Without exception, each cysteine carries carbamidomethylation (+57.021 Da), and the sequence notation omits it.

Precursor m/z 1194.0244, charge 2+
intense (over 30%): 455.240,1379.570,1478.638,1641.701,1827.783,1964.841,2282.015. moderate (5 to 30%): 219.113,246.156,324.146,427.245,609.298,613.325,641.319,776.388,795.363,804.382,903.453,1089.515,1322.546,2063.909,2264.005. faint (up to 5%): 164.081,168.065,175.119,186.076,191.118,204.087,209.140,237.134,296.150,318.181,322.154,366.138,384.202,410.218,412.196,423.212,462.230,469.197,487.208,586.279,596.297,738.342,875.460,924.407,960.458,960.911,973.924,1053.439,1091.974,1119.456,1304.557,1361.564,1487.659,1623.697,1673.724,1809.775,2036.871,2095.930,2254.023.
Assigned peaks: nothing assigned
Suggested sequence: unidentified
Measured neutral mass: 2386.034 Da

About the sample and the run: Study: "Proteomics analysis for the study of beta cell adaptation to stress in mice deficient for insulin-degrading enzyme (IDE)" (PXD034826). Species sampled: Mus musculus. Sample details: strain: NOD; material: pancreatic islets. Digestion protease: trypsin. The data come from timsTOF. Charge deconvolution was applied to those fragments whose charge was readable.